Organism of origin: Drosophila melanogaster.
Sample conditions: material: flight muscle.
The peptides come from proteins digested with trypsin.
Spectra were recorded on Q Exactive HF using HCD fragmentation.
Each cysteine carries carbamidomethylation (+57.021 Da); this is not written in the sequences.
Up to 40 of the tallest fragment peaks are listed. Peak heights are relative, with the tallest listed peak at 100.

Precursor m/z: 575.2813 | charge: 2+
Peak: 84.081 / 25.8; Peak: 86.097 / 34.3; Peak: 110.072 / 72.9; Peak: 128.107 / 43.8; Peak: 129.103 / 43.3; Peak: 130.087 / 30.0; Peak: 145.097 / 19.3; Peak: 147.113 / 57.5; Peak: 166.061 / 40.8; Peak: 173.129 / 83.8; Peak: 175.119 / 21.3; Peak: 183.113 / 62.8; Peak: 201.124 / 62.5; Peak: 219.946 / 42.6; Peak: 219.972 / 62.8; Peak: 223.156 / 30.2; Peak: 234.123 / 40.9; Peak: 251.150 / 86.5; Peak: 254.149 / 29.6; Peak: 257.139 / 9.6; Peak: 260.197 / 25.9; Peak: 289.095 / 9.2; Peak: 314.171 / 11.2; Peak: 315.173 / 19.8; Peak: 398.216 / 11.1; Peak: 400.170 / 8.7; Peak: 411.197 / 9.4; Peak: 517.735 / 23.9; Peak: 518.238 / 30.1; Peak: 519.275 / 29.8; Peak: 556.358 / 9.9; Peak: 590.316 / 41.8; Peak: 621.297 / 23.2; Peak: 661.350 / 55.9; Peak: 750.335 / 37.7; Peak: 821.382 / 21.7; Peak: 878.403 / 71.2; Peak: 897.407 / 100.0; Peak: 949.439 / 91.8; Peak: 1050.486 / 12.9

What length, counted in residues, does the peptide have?
12 residues long.

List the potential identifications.
- VTAGCAAGDTVK, confident

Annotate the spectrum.
ion	m/z
y1	147.11
y5	519.28
y6	590.32
y7	661.35
y8	821.38
y8 2+	411.20
y9	878.40
y10	949.44
y11	1050.49
b2	201.12
y1-H2O	129.10
y1-NH3	130.09
b2-H2O	183.11
b3-H2O	254.15
a2	173.13
internal-AGC	289.10
Imm-K-NH3	84.08

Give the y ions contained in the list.
y1, y5, y6, y7, y8, y9, y10 and y11.

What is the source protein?
Cytosol aminopeptidase (S-Lap3, Q961W5), residues 33 to 44.